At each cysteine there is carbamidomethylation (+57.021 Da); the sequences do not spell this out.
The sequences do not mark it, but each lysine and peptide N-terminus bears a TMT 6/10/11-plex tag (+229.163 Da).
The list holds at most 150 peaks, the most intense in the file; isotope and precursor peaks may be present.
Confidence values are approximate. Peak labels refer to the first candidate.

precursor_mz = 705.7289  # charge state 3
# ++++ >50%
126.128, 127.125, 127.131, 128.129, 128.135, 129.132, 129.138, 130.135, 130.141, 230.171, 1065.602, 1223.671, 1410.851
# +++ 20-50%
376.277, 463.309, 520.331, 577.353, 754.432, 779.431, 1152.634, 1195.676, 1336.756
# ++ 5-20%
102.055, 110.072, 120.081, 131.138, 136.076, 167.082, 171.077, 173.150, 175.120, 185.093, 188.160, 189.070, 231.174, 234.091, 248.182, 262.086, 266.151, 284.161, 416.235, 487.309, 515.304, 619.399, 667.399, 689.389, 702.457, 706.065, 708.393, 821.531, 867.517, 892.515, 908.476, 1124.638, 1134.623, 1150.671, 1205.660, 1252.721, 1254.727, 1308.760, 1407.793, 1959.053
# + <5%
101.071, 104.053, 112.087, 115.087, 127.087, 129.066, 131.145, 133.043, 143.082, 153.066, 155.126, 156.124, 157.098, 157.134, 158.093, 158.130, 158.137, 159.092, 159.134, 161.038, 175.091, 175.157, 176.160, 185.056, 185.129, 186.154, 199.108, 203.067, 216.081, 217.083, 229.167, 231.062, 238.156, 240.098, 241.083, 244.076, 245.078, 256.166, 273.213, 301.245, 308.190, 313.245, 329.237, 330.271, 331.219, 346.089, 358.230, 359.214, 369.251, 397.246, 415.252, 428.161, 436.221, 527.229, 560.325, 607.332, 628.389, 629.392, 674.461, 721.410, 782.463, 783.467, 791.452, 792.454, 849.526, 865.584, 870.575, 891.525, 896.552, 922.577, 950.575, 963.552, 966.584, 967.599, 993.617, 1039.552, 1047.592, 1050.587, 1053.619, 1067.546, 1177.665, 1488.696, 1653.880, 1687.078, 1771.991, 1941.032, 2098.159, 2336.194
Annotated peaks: y1 +K at 376.277; y2 +S at 463.309; y3 +N at 577.353; y4 +M at 708.393; y5 +A at 779.431; y6 +I at 892.515; y7 +A at 963.552; y8 +S at 1050.587; b2 +DK at 702.457; b3 +F at 849.526; b4 +T at 950.575; b5 +D at 1065.602; b6 +S at 1152.634; b7 +A at 1223.671; b8 +I at 1336.756; b9 +A at 1407.793; y3-NH3 at 560.325; b5-H2O at 1047.592; b6-H2O at 1134.623; b7-H2O at 1205.660; a2 at 674.461; a3 at 821.531; a4 at 922.577; a6 at 1124.638; a7 at 1195.676; a8 at 1308.760; internal-AIA at 256.166; internal-KFTD at 721.410; immonium M at 104.053; immonium F at 120.081; cleaved tag at 230.171; tag reporter at 126.128; tag reporter at 127.125; tag reporter at 127.131; tag reporter at 128.129; tag reporter at 128.135; tag reporter at 129.132; tag reporter at 129.138; tag reporter at 130.135; tag reporter at 130.141; tag reporter at 131.138; tag reporter at 131.145; cleaved tag M+1 at 231.174
Likeliest peptide: DKFTDSAIAMNSK - 0.99
PTMs: only the fixed ones | Formula: C84[13C]12H158N19[15N]3O28S | Monoisotopic mass: 2114.1650 Da | Mass error: -0.1 ppm | Bonds covered: 11 of 12 | Species: Homo sapiens | Residues the ladder does not order: D1-K2

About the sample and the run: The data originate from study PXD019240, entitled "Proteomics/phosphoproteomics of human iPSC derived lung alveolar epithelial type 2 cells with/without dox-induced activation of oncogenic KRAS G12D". Species: Homo sapiens. Protease for the digest: trypsin. Instrument of acquisition: Q Exactive HF-X. Fragment peaks have been charge-reduced to 1+ wherever their charge could be determined.